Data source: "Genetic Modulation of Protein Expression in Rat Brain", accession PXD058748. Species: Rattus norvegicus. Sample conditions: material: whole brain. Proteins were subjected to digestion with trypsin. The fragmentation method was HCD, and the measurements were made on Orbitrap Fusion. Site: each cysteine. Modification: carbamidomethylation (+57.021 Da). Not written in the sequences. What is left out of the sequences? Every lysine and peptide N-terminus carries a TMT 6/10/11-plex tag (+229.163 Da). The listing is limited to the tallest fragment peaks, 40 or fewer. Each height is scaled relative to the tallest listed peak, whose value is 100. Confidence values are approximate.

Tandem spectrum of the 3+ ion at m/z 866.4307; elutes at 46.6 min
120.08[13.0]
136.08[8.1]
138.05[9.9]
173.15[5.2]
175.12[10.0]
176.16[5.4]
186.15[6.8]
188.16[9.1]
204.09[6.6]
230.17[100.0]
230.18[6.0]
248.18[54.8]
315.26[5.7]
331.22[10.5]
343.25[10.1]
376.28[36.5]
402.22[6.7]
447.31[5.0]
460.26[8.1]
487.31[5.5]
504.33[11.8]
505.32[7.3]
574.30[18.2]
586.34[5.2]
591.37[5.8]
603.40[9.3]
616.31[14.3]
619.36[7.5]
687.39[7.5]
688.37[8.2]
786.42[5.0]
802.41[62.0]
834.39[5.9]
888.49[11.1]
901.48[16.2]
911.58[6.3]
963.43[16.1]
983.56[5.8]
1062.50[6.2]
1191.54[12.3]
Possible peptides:
1. GDVDMSEVEHFM[Oxidation]PILM[Oxidation]EK, probability 0.90
Modifications: oxidation on M12 and oxidation on M16
Backbone bonds with an ion: 8 of 17
Protein's organism: Rattus norvegicus
Stretches of unproven order: G1-D2, V3-D4, M5-S6, H10-M16
Explained peaks: 120.08 -> imm F, 230.17 -> cleaved tag, 376.28 -> y1+, 402.22 -> b2+, 487.31 -> y2-H2O+, 505.32 -> y2+, 616.31 -> b4+, 834.39 -> b6+, 911.58 -> y6-CH4SO+, 963.43 -> b7+, 1062.50 -> b8+, 1191.54 -> b9+